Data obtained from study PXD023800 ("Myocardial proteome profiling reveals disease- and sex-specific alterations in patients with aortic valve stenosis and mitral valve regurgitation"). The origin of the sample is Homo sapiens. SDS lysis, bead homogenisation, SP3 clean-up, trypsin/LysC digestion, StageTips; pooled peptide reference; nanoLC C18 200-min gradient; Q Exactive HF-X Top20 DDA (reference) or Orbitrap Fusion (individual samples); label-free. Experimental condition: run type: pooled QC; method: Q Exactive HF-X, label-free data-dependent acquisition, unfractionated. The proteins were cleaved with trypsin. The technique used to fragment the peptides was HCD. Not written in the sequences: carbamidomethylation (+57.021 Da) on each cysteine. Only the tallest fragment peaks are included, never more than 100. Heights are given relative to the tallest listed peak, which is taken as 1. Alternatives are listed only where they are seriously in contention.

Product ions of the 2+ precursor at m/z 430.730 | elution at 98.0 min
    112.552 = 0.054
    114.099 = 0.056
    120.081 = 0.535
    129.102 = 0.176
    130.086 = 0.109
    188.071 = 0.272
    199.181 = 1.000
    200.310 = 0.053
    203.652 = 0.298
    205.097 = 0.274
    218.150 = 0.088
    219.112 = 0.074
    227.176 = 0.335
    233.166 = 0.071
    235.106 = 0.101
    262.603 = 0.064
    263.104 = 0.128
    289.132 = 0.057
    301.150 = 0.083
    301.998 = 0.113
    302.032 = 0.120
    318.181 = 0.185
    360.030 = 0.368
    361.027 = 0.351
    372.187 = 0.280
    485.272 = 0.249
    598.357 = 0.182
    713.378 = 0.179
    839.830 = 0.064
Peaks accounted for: 301.150 y3 | 372.187 y4 | 485.272 y5 | 598.357 y6 | 713.378 y7 | 263.104 b2 | 129.102 y1-H2O | 130.086 y1-NH3 | 235.106 a2 | 120.081 immonium F
Proposed sequence: FDIIAD(-18.01)GK
Conf.: good
Competing matches: -
PTMs: dehydration on D6 | Chemical formula: C40H61N9O12 | Monoisotopic mass: 859.4440 Da | Explained intensity: 34% | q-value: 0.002 | Source protein: Titin (TTN, Q8WZ42) | Location: 12457-12464 | Precursor neutral mass: 859.445 Da